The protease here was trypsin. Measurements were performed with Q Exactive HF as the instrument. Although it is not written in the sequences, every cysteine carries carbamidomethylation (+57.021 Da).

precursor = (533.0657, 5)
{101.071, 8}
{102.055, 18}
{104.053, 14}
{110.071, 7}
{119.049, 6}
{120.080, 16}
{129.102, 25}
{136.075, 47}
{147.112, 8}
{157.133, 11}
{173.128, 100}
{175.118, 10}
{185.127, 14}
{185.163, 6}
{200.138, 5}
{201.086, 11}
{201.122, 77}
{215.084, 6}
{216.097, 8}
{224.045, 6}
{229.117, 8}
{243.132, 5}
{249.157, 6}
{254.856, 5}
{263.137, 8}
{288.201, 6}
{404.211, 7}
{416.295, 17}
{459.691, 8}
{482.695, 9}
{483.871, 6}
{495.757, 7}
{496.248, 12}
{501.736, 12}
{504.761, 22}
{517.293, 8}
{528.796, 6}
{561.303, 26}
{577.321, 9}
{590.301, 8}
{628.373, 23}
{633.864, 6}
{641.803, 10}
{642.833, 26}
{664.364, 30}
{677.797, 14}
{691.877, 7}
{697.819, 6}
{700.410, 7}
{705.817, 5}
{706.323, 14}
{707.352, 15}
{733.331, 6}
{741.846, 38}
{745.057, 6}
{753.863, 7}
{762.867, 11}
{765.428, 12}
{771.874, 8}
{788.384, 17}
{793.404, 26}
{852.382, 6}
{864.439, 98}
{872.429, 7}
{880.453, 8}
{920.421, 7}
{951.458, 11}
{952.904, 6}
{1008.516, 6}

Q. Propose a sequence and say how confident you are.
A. SQKPFEAMTVEEYLQDHPDLRK, 99%

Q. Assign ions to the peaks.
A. 147.112 [y1 +K], 416.295 [y3 +LR], 628.373 [y5 +PD], 765.428 [y6 +H], 880.453 [y7 +D], 1008.516 [y8 +Q], 504.761 [y8^2], 561.303 [y9^2 +L], 642.833 [y10^2 +Y], 707.352 [y11^2 +E], 771.874 [y12^2 +E], 216.097 [b2 +SQ], 788.384 [b7], 129.102 [y1-18], 200.138 [y3-17^2], 495.757 [y8-18^2], 496.248 [y8-17^2], 762.867 [y12-18^2], 501.736 [b9-18^2], 101.071 [imm Q], 102.055 [imm E], 104.053 [imm M], 110.071 [imm H], 120.080 [imm F], 136.075 [imm Y]